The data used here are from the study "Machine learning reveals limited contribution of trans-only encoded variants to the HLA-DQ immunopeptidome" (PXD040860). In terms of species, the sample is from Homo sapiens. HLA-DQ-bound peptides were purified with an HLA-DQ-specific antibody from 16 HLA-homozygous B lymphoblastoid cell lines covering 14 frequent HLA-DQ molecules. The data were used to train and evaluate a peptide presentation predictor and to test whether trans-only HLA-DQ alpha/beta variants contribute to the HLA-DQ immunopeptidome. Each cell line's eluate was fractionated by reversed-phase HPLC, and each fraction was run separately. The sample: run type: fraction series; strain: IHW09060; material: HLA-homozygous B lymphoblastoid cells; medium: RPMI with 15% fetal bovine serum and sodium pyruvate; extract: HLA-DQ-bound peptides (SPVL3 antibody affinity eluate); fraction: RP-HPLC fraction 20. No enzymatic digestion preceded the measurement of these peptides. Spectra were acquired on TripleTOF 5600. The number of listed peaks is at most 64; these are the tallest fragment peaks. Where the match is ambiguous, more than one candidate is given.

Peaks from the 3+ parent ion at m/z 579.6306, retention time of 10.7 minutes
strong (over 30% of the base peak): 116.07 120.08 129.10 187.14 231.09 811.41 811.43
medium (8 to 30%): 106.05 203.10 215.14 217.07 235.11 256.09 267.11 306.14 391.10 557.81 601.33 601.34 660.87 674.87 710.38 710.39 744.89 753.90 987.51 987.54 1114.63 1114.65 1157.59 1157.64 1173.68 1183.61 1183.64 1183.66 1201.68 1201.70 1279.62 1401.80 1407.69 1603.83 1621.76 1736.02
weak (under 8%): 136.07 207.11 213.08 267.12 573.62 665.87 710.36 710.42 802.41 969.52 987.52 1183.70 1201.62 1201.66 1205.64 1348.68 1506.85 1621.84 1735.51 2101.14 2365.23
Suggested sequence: TIKNVRTATESFASDP (confidence 90%)
Formula: C74H121N21O27
Theoretical neutral mass: 1735.8741 Da
Explained intensity: 50%
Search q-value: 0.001
Protein: Pyruvate kinase PKM (PKM, P14618)
Position in protein: 87-102
Residues whose order the peaks leave open: T1-I2, K3-E10
What each peak is: 116.07: y1; 231.09: y2; 215.14: b2; 1114.63: b10; 557.81: b10++; 1201.66: b11; 601.33: b11++; 1348.68: b12; 674.87: b12++; 710.38: b13++; 1506.85: b14; 753.90: b14++; 1621.84: b15; 811.41: b15++; 1183.64: b11-H2O; 665.87: b12-H2O++; 1401.80: b13-H2O; 744.89: b14-H2O++; 1603.83: b15-H2O; 802.41: b15-H2O++; 187.14: a2; 573.62: precursor-H2O+++; 207.11: internal SF-CO; 235.11: internal SF; 306.14: internal SFA; 120.08: immonium F